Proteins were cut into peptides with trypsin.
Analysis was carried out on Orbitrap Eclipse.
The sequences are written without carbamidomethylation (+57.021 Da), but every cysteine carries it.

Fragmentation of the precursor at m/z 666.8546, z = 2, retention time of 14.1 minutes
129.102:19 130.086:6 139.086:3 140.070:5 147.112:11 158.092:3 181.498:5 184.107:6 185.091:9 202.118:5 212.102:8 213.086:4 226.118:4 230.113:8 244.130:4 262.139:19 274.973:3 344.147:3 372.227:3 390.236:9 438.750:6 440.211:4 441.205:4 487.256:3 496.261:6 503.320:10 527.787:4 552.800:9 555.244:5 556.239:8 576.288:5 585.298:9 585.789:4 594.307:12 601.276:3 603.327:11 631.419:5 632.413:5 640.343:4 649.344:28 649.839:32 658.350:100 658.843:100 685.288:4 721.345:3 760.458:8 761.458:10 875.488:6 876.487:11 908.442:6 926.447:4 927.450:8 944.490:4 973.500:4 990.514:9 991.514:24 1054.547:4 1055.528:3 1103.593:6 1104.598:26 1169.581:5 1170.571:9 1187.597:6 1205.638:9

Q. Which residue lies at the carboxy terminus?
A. K, lysine.

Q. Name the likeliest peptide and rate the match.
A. QTLDDEKLKDK
Conf.: 0.99

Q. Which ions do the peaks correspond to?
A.
129.102  y1-H2O
130.086  y1-NH3
147.112  y1
202.118  a2
212.102  b2-H2O
213.086  b2-NH3
230.113  b2
244.130  y2-H2O
262.139  y2
344.147  internal LDD
372.227  y3-H2O
390.236  y3
440.211  b4-H2O
441.205  b4-NH3
503.320  y4
555.244  b5-H2O
585.298  b10-NH3 2+
594.307  y10-NH3 2+
631.419  y5
658.350  prec-NH3 2+
760.458  y6
875.488  y7
926.447  b8-NH3
973.500  y8-NH3
990.514  y8
1054.547  b9-NH3
1103.593  y9
1169.581  b10-NH3
1187.597  y10-NH3

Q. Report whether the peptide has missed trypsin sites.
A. 2 in total, after K7 and K9.

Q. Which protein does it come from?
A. Heat shock protein HSP70 (HSP70, A0A125YXI9), residues 553 to 563.

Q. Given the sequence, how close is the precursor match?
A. Calc. m/z 666.8539, error +1.0 ppm.

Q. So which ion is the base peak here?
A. At m/z 658.350: prec-NH3 2+, corresponding to the whole peptide after loss of ammonia.